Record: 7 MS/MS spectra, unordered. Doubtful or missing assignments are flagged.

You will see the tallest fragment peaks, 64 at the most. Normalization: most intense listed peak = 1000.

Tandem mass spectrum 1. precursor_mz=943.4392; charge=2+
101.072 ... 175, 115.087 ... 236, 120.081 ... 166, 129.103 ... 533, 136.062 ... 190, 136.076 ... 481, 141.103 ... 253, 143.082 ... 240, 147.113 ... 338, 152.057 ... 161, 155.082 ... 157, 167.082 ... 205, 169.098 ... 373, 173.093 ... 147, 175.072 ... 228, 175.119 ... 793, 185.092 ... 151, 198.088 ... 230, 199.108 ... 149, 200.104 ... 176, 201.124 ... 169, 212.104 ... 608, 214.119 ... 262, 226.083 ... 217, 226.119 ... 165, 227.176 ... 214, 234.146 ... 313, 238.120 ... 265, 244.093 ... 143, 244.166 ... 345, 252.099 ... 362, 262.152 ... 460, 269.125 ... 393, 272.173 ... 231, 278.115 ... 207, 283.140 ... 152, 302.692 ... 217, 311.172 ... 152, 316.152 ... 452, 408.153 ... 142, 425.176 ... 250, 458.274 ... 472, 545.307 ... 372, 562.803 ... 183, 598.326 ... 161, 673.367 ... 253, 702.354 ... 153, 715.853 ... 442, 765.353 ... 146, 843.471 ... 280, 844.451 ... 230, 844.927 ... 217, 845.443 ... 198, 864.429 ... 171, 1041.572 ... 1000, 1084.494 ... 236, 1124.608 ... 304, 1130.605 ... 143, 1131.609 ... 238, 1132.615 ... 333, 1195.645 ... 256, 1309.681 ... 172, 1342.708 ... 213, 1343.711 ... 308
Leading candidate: SDIYNAT[Phospho]PTGLQSPVSR
How sure: 0.99
Explained intensity: 34% | Bond coverage: 8 of 16 | Order not fixed by the main ion series: S1-I3, Y4-T7, P8-T9, G10-L11, P14-V15
Identified fragments:
101.072 ... 175 (Imm-Q), 115.087 ... 236 (?), 120.081 ... 166 (?), 129.103 ... 533 (?), 136.062 ... 190 (?), 136.076 ... 481 (Imm-Y), 141.103 ... 253 (?), 143.082 ... 240 (?), 147.113 ... 338 (?), 152.057 ... 161 (?), 155.082 ... 157 (?), 167.082 ... 205 (?), 169.098 ... 373 (?), 173.093 ... 147 (?), 175.072 ... 228 (a2), 175.119 ... 793 (y1), 185.092 ... 151 (?), 198.088 ... 230 (?), 199.108 ... 149 (?), 200.104 ... 176 (?), 201.124 ... 169 (?), 212.104 ... 608 (?), 214.119 ... 262 (?), 226.083 ... 217 (?), 226.119 ... 165 (?), 227.176 ... 214 (?), 234.146 ... 313 (?), 238.120 ... 265 (?), 244.093 ... 143 (?), 244.166 ... 345 (?), 252.099 ... 362 (?), 262.152 ... 460 (y2), 269.125 ... 393 (?), 272.173 ... 231 (?), 278.115 ... 207 (?), 283.140 ... 152 (?), 302.692 ... 217 (?), 311.172 ... 152 (?), 316.152 ... 452 (b3), 408.153 ... 142 (?), 425.176 ... 250 (?), 458.274 ... 472 (y4), 545.307 ... 372 (y5), 562.803 ... 183 (y11-H3PO4²⁺), 598.326 ... 161 (y12-H3PO4²⁺), 673.367 ... 253 (y6), 702.354 ... 153 (?), 715.853 ... 442 (?), 765.353 ... 146 (?), 843.471 ... 280 (y8), 844.451 ... 230 (?), 844.927 ... 217 (?), 845.443 ... 198 (?), 864.429 ... 171 (?), 1041.572 ... 1000 (y10), 1084.494 ... 236 (?), 1124.608 ... 304 (y11-H3PO4), 1130.605 ... 143 (?), 1131.609 ... 238 (?), 1132.615 ... 333 (?), 1195.645 ... 256 (y12-H3PO4), 1309.681 ... 172 (y13-H3PO4), 1342.708 ... 213 (?), 1343.711 ... 308 (?)

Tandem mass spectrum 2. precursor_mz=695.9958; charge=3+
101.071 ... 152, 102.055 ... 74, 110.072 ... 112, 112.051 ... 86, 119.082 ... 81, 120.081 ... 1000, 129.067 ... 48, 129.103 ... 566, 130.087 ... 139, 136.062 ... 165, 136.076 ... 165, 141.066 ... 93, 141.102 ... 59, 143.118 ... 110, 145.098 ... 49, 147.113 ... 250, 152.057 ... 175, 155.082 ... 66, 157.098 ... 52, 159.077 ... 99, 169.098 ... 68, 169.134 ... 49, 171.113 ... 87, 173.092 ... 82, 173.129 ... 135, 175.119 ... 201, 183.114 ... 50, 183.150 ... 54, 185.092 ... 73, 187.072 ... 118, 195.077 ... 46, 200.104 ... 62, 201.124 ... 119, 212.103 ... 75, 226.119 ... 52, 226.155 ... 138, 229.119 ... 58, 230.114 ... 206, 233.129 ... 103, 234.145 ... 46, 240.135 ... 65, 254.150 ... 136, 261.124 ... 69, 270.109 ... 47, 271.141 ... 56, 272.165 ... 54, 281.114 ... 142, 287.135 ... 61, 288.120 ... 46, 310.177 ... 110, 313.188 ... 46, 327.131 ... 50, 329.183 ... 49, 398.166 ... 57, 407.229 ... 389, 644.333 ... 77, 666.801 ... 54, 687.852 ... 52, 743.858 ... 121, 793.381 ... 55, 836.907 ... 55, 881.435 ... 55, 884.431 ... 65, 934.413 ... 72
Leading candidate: ADTQVVSPKKS[Phospho]LDDDPYK
How sure: 0.85
Explained intensity: 33% | Bond coverage: 5 of 17 | Order not fixed by the main ion series: A1-D2, Q4-D15
Identified fragments:
101.071 ... 152 (Imm-Q), 102.055 ... 74 (?), 110.072 ... 112 (?), 112.051 ... 86 (?), 119.082 ... 81 (?), 120.081 ... 1000 (?), 129.067 ... 48 (?), 129.103 ... 566 (y1-H2O), 130.087 ... 139 (y1-NH3), 136.062 ... 165 (?), 136.076 ... 165 (Imm-Y), 141.066 ... 93 (?), 141.102 ... 59 (?), 143.118 ... 110 (?), 145.098 ... 49 (?), 147.113 ... 250 (y1), 152.057 ... 175 (?), 155.082 ... 66 (?), 157.098 ... 52 (?), 159.077 ... 99 (a2), 169.098 ... 68 (?), 169.134 ... 49 (?), 171.113 ... 87 (?), 173.092 ... 82 (?), 173.129 ... 135 (?), 175.119 ... 201 (?), 183.114 ... 50 (?), 183.150 ... 54 (?), 185.092 ... 73 (?), 187.072 ... 118 (b2), 195.077 ... 46 (?), 200.104 ... 62 (?), 201.124 ... 119 (?), 212.103 ... 75 (?), 226.119 ... 52 (?), 226.155 ... 138 (?), 229.119 ... 58 (?), 230.114 ... 206 (?), 233.129 ... 103 (?), 234.145 ... 46 (?), 240.135 ... 65 (?), 254.150 ... 136 (?), 261.124 ... 69 (?), 270.109 ... 47 (b3-H2O), 271.141 ... 56 (?), 272.165 ... 54 (?), 281.114 ... 142 (?), 287.135 ... 61 (?), 288.120 ... 46 (b3), 310.177 ... 110 (y2), 313.188 ... 46 (internal SPK), 327.131 ... 50 (?), 329.183 ... 49 (internal TQV), 398.166 ... 57 (b4-H2O), 407.229 ... 389 (y3), 644.333 ... 77 (y11-H3PO4²⁺), 666.801 ... 54 (?), 687.852 ... 52 (y12-H3PO4²⁺), 743.858 ... 121 (?), 793.381 ... 55 (?), 836.907 ... 55 (?), 881.435 ... 55 (?), 884.431 ... 65 (?), 934.413 ... 72 (y8-H3PO4)

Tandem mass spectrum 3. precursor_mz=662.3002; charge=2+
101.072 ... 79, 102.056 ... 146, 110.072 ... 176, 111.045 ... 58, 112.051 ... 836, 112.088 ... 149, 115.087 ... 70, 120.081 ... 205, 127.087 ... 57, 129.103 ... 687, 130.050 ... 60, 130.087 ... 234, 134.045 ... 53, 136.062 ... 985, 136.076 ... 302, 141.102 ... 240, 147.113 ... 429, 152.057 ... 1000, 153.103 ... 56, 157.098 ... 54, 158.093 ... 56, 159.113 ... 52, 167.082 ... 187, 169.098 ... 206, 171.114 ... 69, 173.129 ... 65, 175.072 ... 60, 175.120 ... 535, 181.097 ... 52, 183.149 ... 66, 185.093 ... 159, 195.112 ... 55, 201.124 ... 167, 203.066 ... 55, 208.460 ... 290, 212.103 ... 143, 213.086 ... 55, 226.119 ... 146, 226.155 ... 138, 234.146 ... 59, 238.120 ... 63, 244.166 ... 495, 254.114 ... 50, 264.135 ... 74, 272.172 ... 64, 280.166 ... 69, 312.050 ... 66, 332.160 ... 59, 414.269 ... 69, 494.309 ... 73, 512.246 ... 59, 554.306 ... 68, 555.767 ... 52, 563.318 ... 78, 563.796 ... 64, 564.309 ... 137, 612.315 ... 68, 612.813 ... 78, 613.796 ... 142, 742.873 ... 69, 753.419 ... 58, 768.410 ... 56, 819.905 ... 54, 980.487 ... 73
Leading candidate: TT[Phospho]SNSTASPHIK
How sure: 0.35
Other contenders: T[Phospho]TSNSTASPHIK - 0.30; TTSNS[Phospho]TASPHIK - 0.10; TTSNSTAS[Phospho]PHIK - 0.05
The site of the modification is ambiguous.
Identified fragments (first sequence):
101.072 ... 79 (?), 102.056 ... 146 (?), 110.072 ... 176 (Imm-H), 111.045 ... 58 (?), 112.051 ... 836 (?), 112.088 ... 149 (?), 115.087 ... 70 (?), 120.081 ... 205 (?), 127.087 ... 57 (?), 129.103 ... 687 (y1-H2O), 130.050 ... 60 (?), 130.087 ... 234 (y1-NH3), 134.045 ... 53 (?), 136.062 ... 985 (?), 136.076 ... 302 (?), 141.102 ... 240 (?), 147.113 ... 429 (y1), 152.057 ... 1000 (?), 153.103 ... 56 (?), 157.098 ... 54 (?), 158.093 ... 56 (?), 159.113 ... 52 (?), 167.082 ... 187 (?), 169.098 ... 206 (?), 171.114 ... 69 (?), 173.129 ... 65 (?), 175.072 ... 60 (?), 175.120 ... 535 (?), 181.097 ... 52 (?), 183.149 ... 66 (?), 185.093 ... 159 (b2-H3PO4), 195.112 ... 55 (?), 201.124 ... 167 (?), 203.066 ... 55 (?), 208.460 ... 290 (?), 212.103 ... 143 (?), 213.086 ... 55 (?), 226.119 ... 146 (?), 226.155 ... 138 (?), 234.146 ... 59 (?), 238.120 ... 63 (?), 244.166 ... 495 (?), 254.114 ... 50 (?), 264.135 ... 74 (?), 272.172 ... 64 (?), 280.166 ... 69 (?), 312.050 ... 66 (?), 332.160 ... 59 (?), 414.269 ... 69 (?), 494.309 ... 73 (y4), 512.246 ... 59 (?), 554.306 ... 68 (?), 555.767 ... 52 (?), 563.318 ... 78 (?), 563.796 ... 64 (?), 564.309 ... 137 (y5-NH3), 612.315 ... 68 (?), 612.813 ... 78 (?), 613.796 ... 142 (?), 742.873 ... 69 (?), 753.419 ... 58 (y7), 768.410 ... 56 (?), 819.905 ... 54 (?), 980.487 ... 73 (?)

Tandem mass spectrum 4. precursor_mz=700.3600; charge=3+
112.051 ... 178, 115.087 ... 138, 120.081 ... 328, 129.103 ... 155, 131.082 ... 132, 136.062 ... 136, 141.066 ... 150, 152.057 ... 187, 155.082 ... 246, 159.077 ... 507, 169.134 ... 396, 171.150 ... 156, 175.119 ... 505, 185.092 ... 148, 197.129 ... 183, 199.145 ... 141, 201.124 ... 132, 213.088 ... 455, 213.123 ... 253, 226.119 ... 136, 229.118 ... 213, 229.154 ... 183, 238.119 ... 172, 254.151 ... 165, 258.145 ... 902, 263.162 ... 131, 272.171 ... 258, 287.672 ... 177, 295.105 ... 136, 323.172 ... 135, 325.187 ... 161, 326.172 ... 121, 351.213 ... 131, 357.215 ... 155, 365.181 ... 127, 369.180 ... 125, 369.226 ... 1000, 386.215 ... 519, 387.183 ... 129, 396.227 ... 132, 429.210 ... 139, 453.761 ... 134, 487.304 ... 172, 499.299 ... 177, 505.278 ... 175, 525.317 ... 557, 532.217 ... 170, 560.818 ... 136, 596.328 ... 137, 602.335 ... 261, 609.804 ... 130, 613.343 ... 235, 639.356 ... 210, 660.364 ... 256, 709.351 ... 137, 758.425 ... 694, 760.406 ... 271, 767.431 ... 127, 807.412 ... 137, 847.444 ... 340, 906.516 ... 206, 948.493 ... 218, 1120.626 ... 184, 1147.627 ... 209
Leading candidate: SAVVEPVGAAPAVSSART[Phospho]PPR
How sure: 0.70
Other contenders: SAVVEPVGAAPAVS[Phospho]SARTPPR - 0.15; SAVVEPVGAAPAVSS[Phospho]ARTPPR - 0.15
The site of the modification is ambiguous.
Identified fragments (first sequence):
112.051 ... 178 (?), 115.087 ... 138 (?), 120.081 ... 328 (?), 129.103 ... 155 (?), 131.082 ... 132 (a2), 136.062 ... 136 (?), 141.066 ... 150 (b2-H2O), 152.057 ... 187 (?), 155.082 ... 246 (?), 159.077 ... 507 (b2), 169.134 ... 396 (?), 171.150 ... 156 (?), 175.119 ... 505 (y1), 185.092 ... 148 (?), 197.129 ... 183 (?), 199.145 ... 141 (?), 201.124 ... 132 (?), 213.088 ... 455 (?), 213.123 ... 253 (?), 226.119 ... 136 (?), 229.118 ... 213 (?), 229.154 ... 183 (?), 238.119 ... 172 (?), 254.151 ... 165 (internal PVG), 258.145 ... 902 (b3), 263.162 ... 131 (?), 272.171 ... 258 (y2), 287.672 ... 177 (?), 295.105 ... 136 (?), 323.172 ... 135 (?), 325.187 ... 161 (internal PVGA), 326.172 ... 121 (internal VEP), 351.213 ... 131 (y3-H2O), 357.215 ... 155 (b4), 365.181 ... 127 (?), 369.180 ... 125 (?), 369.226 ... 1000 (y3), 386.215 ... 519 (?), 387.183 ... 129 (?), 396.227 ... 132 (internal PVGAA), 429.210 ... 139 (?), 453.761 ... 134 (?), 487.304 ... 172 (?), 499.299 ... 177 (?), 505.278 ... 175 (?), 525.317 ... 557 (?), 532.217 ... 170 (?), 560.818 ... 136 (y11-H3PO4²⁺), 596.328 ... 137 (y12-H3PO4²⁺), 602.335 ... 261 (?), 609.804 ... 130 (y11²⁺), 613.343 ... 235 (?), 639.356 ... 210 (?), 660.364 ... 256 (y14-H3PO4²⁺), 709.351 ... 137 (y14²⁺), 758.425 ... 694 (y16-H3PO4²⁺), 760.406 ... 271 (?), 767.431 ... 127 (?), 807.412 ... 137 (y16²⁺), 847.444 ... 340 (?), 906.516 ... 206 (?), 948.493 ... 218 (?), 1120.626 ... 184 (y11-H3PO4), 1147.627 ... 209 (?)

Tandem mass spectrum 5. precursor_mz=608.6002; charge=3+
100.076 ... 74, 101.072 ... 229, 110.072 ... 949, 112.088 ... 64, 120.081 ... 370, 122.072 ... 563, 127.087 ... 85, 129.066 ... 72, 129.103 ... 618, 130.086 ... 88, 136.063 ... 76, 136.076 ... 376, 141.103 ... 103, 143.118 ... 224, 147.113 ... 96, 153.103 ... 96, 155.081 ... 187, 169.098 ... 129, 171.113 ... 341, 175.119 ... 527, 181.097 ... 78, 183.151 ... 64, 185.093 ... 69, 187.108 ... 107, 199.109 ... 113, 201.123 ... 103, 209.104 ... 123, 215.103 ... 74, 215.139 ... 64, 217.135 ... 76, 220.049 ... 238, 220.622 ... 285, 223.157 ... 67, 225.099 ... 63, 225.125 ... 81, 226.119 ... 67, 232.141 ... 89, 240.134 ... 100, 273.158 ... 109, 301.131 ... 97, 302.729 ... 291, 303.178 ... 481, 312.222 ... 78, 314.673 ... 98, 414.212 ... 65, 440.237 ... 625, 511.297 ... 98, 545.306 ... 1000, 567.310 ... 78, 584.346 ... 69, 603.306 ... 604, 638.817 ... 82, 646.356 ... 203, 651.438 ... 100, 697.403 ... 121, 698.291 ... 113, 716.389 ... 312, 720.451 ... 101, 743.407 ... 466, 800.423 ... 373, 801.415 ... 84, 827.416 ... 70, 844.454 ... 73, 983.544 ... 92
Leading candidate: SGPSHYS[Phospho]PSQLYHAGR
How sure: 0.70
Other contenders: SGPS[Phospho]HYSPSQLYHAGR - 0.10; S[Phospho]GPSHYSPSQLYHAGR - 0.05; SGPSHYSPS[Phospho]QLYHAGR - 0.05
The site of the modification is ambiguous.
Identified fragments (first sequence):
100.076 ... 74 (?), 101.072 ... 229 (Imm-Q), 110.072 ... 949 (Imm-H), 112.088 ... 64 (Imm-R-NH3), 120.081 ... 370 (?), 122.072 ... 563 (?), 127.087 ... 85 (?), 129.066 ... 72 (?), 129.103 ... 618 (?), 130.086 ... 88 (?), 136.063 ... 76 (?), 136.076 ... 376 (Imm-Y), 141.103 ... 103 (?), 143.118 ... 224 (?), 147.113 ... 96 (?), 153.103 ... 96 (?), 155.081 ... 187 (?), 169.098 ... 129 (?), 171.113 ... 341 (?), 175.119 ... 527 (y1), 181.097 ... 78 (?), 183.151 ... 64 (?), 185.093 ... 69 (?), 187.108 ... 107 (?), 199.109 ... 113 (?), 201.123 ... 103 (?), 209.104 ... 123 (?), 215.103 ... 74 (?), 215.139 ... 64 (?), 217.135 ... 76 (?), 220.049 ... 238 (?), 220.622 ... 285 (y4²⁺), 223.157 ... 67 (?), 225.099 ... 63 (?), 225.125 ... 81 (?), 226.119 ... 67 (?), 232.141 ... 89 (y2), 240.134 ... 100 (?), 273.158 ... 109 (?), 301.131 ... 97 (?), 302.729 ... 291 (?), 303.178 ... 481 (y3), 312.222 ... 78 (?), 314.673 ... 98 (?), 414.212 ... 65 (y7-NH3²⁺), 440.237 ... 625 (y4), 511.297 ... 98 (?), 545.306 ... 1000 (?), 567.310 ... 78 (?), 584.346 ... 69 (?), 603.306 ... 604 (y5), 638.817 ... 82 (?), 646.356 ... 203 (?), 651.438 ... 100 (?), 697.403 ... 121 (?), 698.291 ... 113 (b7-H3PO4), 716.389 ... 312 (y6), 720.451 ... 101 (?), 743.407 ... 466 (?), 800.423 ... 373 (?), 801.415 ... 84 (?), 827.416 ... 70 (y7-NH3), 844.454 ... 73 (?), 983.544 ... 92 (?)

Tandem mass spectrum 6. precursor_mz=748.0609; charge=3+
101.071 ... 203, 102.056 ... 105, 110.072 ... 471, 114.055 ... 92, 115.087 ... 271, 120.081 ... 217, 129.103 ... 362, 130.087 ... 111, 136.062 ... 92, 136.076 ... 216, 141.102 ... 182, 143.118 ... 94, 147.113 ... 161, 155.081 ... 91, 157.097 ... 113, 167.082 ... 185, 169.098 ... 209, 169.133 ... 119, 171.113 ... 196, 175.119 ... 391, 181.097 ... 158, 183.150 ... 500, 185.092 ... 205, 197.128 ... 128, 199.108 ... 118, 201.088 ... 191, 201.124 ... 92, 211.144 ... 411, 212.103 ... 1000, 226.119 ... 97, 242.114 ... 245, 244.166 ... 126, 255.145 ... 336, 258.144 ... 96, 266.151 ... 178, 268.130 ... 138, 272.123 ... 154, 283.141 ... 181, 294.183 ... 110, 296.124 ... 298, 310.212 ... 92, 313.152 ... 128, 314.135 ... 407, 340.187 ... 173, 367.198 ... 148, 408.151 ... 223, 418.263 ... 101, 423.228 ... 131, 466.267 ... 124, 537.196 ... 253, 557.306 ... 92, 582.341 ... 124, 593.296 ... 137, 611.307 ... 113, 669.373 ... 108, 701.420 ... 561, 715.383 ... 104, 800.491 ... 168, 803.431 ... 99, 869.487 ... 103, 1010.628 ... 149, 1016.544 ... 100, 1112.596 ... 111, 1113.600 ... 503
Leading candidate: S[Phospho]TTPLEPIPTDPIVPSVTVAK
How sure: 0.35
Other contenders: STT[Phospho]PLEPIPTDPIVPSVTVAK - 0.30; STTPLEPIPT[Phospho]DPIVPSVTVAK - 0.15; ST[Phospho]TPLEPIPTDPIVPSVTVAK - 0.10
The site of the modification is ambiguous.
Identified fragments (first sequence):
101.071 ... 203 (?), 102.056 ... 105 (Imm-E), 110.072 ... 471 (?), 114.055 ... 92 (?), 115.087 ... 271 (?), 120.081 ... 217 (?), 129.103 ... 362 (y1-H2O), 130.087 ... 111 (y1-NH3), 136.062 ... 92 (?), 136.076 ... 216 (?), 141.102 ... 182 (?), 143.118 ... 94 (?), 147.113 ... 161 (y1), 155.081 ... 91 (?), 157.097 ... 113 (?), 167.082 ... 185 (?), 169.098 ... 209 (?), 169.133 ... 119 (?), 171.113 ... 196 (?), 175.119 ... 391 (?), 181.097 ... 158 (?), 183.150 ... 500 (?), 185.092 ... 205 (?), 197.128 ... 128 (?), 199.108 ... 118 (?), 201.088 ... 191 (?), 201.124 ... 92 (y2-NH3), 211.144 ... 411 (?), 212.103 ... 1000 (?), 226.119 ... 97 (?), 242.114 ... 245 (?), 244.166 ... 126 (?), 255.145 ... 336 (?), 258.144 ... 96 (?), 266.151 ... 178 (?), 268.130 ... 138 (?), 272.123 ... 154 (b3-H3PO4), 283.141 ... 181 (?), 294.183 ... 110 (?), 296.124 ... 298 (?), 310.212 ... 92 (?), 313.152 ... 128 (?), 314.135 ... 407 (?), 340.187 ... 173 (?), 367.198 ... 148 (?), 408.151 ... 223 (?), 418.263 ... 101 (y4), 423.228 ... 131 (?), 466.267 ... 124 (?), 537.196 ... 253 (?), 557.306 ... 92 (?), 582.341 ... 124 (?), 593.296 ... 137 (?), 611.307 ... 113 (b6-H3PO4), 669.373 ... 108 (?), 701.420 ... 561 (y7), 715.383 ... 104 (?), 800.491 ... 168 (y8), 803.431 ... 99 (?), 869.487 ... 103 (?), 1010.628 ... 149 (y10), 1016.544 ... 100 (?), 1112.596 ... 111 (?), 1113.600 ... 503 (?)

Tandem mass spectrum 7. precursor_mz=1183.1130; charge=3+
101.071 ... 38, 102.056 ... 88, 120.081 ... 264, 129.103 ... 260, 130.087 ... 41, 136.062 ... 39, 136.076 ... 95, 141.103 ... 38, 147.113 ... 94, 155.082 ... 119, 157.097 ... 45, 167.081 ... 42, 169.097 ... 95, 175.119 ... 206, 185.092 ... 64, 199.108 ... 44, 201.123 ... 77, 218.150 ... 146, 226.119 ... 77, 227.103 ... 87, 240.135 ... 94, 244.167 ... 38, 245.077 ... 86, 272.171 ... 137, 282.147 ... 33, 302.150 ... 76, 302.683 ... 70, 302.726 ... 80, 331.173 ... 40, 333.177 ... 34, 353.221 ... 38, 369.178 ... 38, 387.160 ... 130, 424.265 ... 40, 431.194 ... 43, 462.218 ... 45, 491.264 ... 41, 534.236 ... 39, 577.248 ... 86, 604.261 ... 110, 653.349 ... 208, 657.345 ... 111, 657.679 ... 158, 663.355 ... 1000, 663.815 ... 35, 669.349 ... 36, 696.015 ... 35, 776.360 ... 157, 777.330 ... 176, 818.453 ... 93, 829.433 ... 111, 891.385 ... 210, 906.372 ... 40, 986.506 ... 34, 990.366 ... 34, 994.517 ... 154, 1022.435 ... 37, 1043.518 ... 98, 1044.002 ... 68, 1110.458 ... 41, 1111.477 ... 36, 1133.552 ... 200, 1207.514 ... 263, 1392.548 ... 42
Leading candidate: RDDFELDMS[Phospho]GDEFQDDDETPGFEAEDEDAK
How sure: 0.55
Other contenders: RDDFELDMSGDEFQDDDET[Phospho]PGFEAEDEDAK - 0.45
The site of the modification is ambiguous.
Identified fragments (first sequence):
101.071 ... 38 (Imm-Q), 102.056 ... 88 (Imm-E), 120.081 ... 264 (Imm-F), 129.103 ... 260 (y1-H2O), 130.087 ... 41 (y1-NH3), 136.062 ... 39 (?), 136.076 ... 95 (?), 141.103 ... 38 (?), 147.113 ... 94 (y1), 155.082 ... 119 (?), 157.097 ... 45 (?), 167.081 ... 42 (?), 169.097 ... 95 (?), 175.119 ... 206 (?), 185.092 ... 64 (?), 199.108 ... 44 (?), 201.123 ... 77 (y2-NH3), 218.150 ... 146 (y2), 226.119 ... 77 (?), 227.103 ... 87 (?), 240.135 ... 94 (?), 244.167 ... 38 (?), 245.077 ... 86 (?), 272.171 ... 137 (?), 282.147 ... 33 (?), 302.150 ... 76 (internal PGF), 302.683 ... 70 (?), 302.726 ... 80 (?), 331.173 ... 40 (?), 333.177 ... 34 (y3), 353.221 ... 38 (?), 369.178 ... 38 (?), 387.160 ... 130 (b3), 424.265 ... 40 (?), 431.194 ... 43 (internal PGFE), 462.218 ... 45 (y4), 491.264 ... 41 (?), 534.236 ... 39 (b4), 577.248 ... 86 (y5), 604.261 ... 110 (y11²⁺), 653.349 ... 208 (?), 657.345 ... 111 (?), 657.679 ... 158 (?), 663.355 ... 1000 (?), 663.815 ... 35 (?), 669.349 ... 36 (?), 696.015 ... 35 (?), 776.360 ... 157 (b6), 777.330 ... 176 (y7), 818.453 ... 93 (?), 829.433 ... 111 (?), 891.385 ... 210 (b7), 906.372 ... 40 (y8), 986.506 ... 34 (?), 990.366 ... 34 (?), 994.517 ... 154 (?), 1022.435 ... 37 (b8), 1043.518 ... 98 (?), 1044.002 ... 68 (?), 1110.458 ... 41 (y10), 1111.477 ... 36 (?), 1133.552 ... 200 (?), 1207.514 ... 263 (y11), 1392.548 ... 42 (b12-H3PO4)

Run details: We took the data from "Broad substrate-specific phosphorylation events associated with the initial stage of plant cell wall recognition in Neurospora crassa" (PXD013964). Organism of origin: Neurospora crassa. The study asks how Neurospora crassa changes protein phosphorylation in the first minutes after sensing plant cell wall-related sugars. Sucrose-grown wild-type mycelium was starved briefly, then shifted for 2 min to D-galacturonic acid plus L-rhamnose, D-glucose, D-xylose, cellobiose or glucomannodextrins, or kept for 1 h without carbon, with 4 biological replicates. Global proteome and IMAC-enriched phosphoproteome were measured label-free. The proteins underwent trypsin digestion. Recorded on Q Exactive.